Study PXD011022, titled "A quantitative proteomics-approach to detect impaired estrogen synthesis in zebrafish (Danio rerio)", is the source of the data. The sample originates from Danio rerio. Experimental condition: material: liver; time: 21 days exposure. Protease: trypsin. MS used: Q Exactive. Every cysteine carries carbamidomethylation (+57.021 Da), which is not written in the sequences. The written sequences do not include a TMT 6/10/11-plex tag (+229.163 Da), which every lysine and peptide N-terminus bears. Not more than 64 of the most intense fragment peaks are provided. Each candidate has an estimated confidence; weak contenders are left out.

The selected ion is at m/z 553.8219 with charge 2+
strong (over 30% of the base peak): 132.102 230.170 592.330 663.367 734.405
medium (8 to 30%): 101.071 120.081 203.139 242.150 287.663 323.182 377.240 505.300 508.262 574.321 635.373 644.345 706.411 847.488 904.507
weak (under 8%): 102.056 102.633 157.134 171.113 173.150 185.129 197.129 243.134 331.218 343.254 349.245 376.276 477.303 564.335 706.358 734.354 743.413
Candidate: FQSAAIGAL
How sure: 99%
PTMs: only the fixed ones
Formula: C48[13C]4H84N11[15N]O14
Calculated monoisotopic mass: 1105.6334 Da
Error: -3.8 ppm
Intensity explained: 85%
Cleavages seen: 8 of 8
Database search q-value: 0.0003
Source protein: Histone H3.3 (h3f3a, Q6PI20)
Taxon: Danio rerio
Precursor neutral mass: 1105.629 Da
What each peak is: 101.07 -> imm(Q), 120.08 -> imm(F), 132.10 -> y1, 171.11 -> internal IG, 185.13 -> y2-H2O, 203.14 -> y2, 230.17 -> intact tag, 242.15 -> y3-H2O, 349.25 -> a1, 377.24 -> b1, 477.30 -> a2, 505.30 -> b2, 564.34 -> a3, 574.32 -> b3-H2O, 592.33 -> b3, 635.37 -> a4, 663.37 -> b4, 706.41 -> a5, 734.41 -> b5, 847.49 -> b6, 904.51 -> b7